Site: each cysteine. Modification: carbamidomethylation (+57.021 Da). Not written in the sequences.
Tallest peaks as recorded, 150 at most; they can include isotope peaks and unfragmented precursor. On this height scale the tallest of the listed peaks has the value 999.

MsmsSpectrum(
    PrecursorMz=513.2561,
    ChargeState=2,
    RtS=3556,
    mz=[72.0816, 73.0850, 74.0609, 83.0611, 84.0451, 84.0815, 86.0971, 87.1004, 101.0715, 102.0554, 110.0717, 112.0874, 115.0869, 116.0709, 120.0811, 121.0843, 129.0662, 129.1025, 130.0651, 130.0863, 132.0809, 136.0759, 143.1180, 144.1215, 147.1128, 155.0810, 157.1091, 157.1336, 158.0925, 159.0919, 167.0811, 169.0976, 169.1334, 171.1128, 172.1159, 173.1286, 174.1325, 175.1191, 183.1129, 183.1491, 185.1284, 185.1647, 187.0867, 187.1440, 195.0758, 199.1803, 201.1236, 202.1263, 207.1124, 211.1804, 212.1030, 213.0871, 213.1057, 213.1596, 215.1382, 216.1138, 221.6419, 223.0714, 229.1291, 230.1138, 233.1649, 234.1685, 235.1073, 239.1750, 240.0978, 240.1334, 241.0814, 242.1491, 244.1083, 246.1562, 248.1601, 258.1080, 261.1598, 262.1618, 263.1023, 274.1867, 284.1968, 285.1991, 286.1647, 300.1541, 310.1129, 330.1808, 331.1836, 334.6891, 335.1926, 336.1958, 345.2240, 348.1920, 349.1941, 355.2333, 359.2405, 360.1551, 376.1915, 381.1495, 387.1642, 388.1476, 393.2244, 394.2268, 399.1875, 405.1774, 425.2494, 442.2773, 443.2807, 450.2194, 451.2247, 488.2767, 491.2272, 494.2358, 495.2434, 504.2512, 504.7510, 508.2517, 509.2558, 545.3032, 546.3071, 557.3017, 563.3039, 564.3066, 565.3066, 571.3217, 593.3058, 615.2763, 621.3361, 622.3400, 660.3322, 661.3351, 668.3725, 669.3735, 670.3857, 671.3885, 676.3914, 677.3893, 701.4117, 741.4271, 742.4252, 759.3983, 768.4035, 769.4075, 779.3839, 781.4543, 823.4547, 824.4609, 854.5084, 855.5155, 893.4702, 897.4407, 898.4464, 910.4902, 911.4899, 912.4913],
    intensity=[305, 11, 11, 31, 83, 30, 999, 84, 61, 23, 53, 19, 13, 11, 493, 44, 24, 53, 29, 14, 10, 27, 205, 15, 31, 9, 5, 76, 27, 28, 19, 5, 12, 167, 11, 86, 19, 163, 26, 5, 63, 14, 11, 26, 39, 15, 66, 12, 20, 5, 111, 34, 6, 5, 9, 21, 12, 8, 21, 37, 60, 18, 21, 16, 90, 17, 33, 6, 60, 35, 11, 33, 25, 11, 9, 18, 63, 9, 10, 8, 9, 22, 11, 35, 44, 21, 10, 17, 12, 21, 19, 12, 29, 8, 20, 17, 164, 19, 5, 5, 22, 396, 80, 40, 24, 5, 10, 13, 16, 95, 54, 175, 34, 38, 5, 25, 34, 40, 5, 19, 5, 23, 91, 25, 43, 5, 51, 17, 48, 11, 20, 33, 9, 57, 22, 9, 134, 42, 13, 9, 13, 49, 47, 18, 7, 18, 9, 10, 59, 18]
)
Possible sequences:
1. QEFLDFAR	0.99
Modified residues: none
Calculated monoisotopic mass: 1024.4978 Da
Share of listed intensity explained: 48%
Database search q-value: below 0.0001
Protein: DNA-directed RNA polymerase subunit beta' (rpoC, Q1D7U2)
Precursor neutral mass: 1024.498 Da
Order not fixed by the main ion series: none
Ions assigned:
imm(L/I): 86.0971
imm(F): 120.0811
y4: 508.2517
y3: 393.2244
y1: 175.1191
y6: 768.4035
p-H2O 2+: 504.2512
y5: 621.3361
b2-H2O: 240.0978
imm(L/I) isotope: 87.1004
imm(E-H2O): 84.0451
a1: 101.0715
int(FL-CO): 233.1649
p-H2O 2+ isotope: 504.7510
imm(F) isotope: 121.0843
y6 isotope: 769.4075
a2: 230.1138
y2: 246.1562
y4 isotope: 509.2558
b2-NH3: 241.0814
b2: 258.1080
y1-NH3: 158.0925
int(FL): 261.1598
y5 isotope: 622.3400
b5-H2O: 615.2763
imm(E): 102.0554
int(DF-CO): 235.1073
y2-NH3: 229.1291
b3-H2O: 387.1642
imm(R-NH3): 112.0874
y3 isotope: 394.2268
int(FL-CO) isotope: 234.1685
y7: 897.4407
b3-NH3: 388.1476
int(FL) isotope: 262.1618
y4-NH3: 491.2272
y7 isotope: 898.4464
int(DF): 263.1023
y1-H2O: 157.1091
b3: 405.1774
Another precursor seems to contribute: ISFLIDSTK, charge 2, m/z 512.29; its peaks: y1 147.1128, b2 201.1236, y2 248.1601, y3 335.1926, b3 348.1920, y4 450.2194, y5 563.3039, y6 676.3914, y7 823.4547, y8 910.4902

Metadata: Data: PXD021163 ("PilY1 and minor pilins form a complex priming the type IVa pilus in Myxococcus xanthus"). Sampled organism(s): Myxococcus xanthus DK 1622. Proteolysis was carried out with trypsin. The data come from Q Exactive.